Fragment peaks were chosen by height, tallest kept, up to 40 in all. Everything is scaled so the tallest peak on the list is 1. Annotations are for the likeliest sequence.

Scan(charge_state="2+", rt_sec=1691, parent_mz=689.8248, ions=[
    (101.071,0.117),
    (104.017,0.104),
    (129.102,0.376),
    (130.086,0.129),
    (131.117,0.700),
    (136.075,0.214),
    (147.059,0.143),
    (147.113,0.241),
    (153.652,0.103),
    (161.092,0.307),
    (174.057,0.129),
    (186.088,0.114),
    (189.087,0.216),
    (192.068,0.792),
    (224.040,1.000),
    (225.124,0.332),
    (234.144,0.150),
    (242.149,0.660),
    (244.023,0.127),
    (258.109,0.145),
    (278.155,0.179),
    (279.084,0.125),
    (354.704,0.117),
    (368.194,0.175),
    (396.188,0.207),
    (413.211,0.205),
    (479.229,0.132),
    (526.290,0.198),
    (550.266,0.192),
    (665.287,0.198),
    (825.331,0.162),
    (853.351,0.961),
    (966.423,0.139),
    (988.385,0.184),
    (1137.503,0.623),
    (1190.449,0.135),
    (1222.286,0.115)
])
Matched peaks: y1 +K 147.113 | y2 +S 234.144 | y4 +C[Propionamide]A 479.229 | y5 +A 550.266 | y6 +D 665.287 | y8 +GM 853.351 | y9 +I 966.423 | y11 +GN 1137.503 | b2 +LQ 242.149 | b4 +GN 413.211 | b5 +I 526.290 | y1-18 129.102 | y1-17 130.086 | b2-17 225.124 | b4-17 396.188 | int(QG) 186.088 | Q immonium 101.071
Call: LQGNIGMDAC[Propionamide]ASK
Conf.: firm
Modifications: propionamide on C10; Bond coverage: 8 of 12; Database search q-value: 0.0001; Source protein: AHNAK nucleoprotein (Ahnak, E9Q616); Species: Mus musculus; Order taken from the database: L1-Q2, G3-N4, G6-M7, C10-A11

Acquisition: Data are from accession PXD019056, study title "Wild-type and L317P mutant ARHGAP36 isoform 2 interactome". Organism of origin: Mus musculus. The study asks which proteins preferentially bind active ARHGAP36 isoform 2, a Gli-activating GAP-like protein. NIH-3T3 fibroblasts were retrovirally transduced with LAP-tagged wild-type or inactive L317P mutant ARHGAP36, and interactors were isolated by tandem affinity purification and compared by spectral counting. Recorded for this sample: strain: NIH-3T3; material: fibroblast cells; treatment: retroviral transduction of ARHGAP36-LAP; time: 24 hours after transduction; medium: DMEM with 10% calf serum; extract: LAP tandem affinity purification (anti-GFP and S-protein beads), on-bead digest. Proteins were proteolysed with trypsin.